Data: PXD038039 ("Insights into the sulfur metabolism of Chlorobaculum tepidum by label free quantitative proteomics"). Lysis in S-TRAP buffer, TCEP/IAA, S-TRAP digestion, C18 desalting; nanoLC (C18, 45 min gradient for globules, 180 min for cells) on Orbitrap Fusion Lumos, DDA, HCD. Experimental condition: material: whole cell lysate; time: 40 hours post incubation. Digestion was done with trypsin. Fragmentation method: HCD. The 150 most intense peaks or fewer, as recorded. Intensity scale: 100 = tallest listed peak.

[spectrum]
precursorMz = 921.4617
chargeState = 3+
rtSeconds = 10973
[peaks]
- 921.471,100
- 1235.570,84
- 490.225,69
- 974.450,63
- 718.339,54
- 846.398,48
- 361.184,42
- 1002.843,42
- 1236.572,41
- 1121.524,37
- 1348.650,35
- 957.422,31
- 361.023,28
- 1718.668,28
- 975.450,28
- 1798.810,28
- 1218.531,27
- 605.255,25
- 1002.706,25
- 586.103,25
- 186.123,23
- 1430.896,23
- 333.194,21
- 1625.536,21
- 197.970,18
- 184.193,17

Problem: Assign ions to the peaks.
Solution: y10 = 1235.57 | y4 = 490.23 | y8 = 974.45 | y6 = 718.34 | y7 = 846.40 | y3 = 361.18 | y10 iso1 = 1236.57 | y9 = 1121.52 | y11 = 1348.65 | y8-NH3 = 957.42 | y8 iso1 = 975.45 | y10-NH3 = 1218.53 | y5 = 605.26 | b2 = 186.12 | b3 = 333.19

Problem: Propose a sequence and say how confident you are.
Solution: GKFEVEYLTLAYLNFQQLDEADR
Probability: 99%

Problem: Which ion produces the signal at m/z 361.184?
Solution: The peak at m/z 361.184 belongs to y3, i.e. the last 3 residues (ADR), charge 1+.